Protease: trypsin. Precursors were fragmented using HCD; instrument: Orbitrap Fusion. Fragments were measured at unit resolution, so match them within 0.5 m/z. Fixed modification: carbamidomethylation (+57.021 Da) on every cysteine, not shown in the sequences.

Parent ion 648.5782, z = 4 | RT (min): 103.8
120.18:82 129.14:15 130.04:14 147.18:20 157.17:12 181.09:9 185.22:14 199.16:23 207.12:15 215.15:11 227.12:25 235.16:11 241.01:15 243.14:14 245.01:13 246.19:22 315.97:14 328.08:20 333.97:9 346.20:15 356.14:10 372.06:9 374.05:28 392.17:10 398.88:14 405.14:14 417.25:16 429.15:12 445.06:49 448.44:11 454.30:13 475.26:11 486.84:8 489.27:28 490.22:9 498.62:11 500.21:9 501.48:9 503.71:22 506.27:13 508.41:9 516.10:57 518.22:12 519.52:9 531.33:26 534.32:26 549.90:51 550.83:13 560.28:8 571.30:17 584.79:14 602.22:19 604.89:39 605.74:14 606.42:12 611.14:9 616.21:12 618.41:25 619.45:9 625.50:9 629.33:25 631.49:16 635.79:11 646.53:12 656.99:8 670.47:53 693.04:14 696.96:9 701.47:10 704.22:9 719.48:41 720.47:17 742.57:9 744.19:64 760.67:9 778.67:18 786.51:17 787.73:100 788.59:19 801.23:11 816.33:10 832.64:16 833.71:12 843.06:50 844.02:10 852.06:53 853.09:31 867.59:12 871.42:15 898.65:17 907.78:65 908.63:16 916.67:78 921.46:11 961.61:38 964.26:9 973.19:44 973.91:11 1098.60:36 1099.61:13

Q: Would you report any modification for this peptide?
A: No modifications to list.

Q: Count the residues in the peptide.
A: The peptide is 23 residues long.

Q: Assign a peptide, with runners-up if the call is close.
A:
1. EDFAALLEESFLQHEITEGSVVK - secure, 99%

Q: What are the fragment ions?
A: y1 at 147.18; y2 at 246.19; y5 at 489.27; y6 at 618.41; y7 at 719.48; y8 at 832.64; y9 at 961.61; y10 at 1098.60; y10 2+ at 549.90; y12 2+ at 670.47; y13 2+ at 744.19; y14 2+ at 787.73; y15 2+ at 852.06; y16 2+ at 916.67; y17 2+ at 973.19; b3 at 392.17; b5 at 534.32; y1-H2O at 129.14; y7-H2O at 701.47; b2-H2O at 227.12; b6-H2O at 629.33; F immonium at 120.18; y5 13C at 490.22; y6 13C at 619.45; y7 13C at 720.47; y10 13C at 1099.61

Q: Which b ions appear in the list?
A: b3 and b5.

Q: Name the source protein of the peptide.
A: 30S ribosomal protein S1 (rpsA, A0A1S1P200), residues 13 to 35.

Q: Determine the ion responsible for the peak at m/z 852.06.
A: m/z 852.06 corresponds to y15 2+, i.e. the last 15 residues (ESFLQHEITEGSVVK), charge 2+.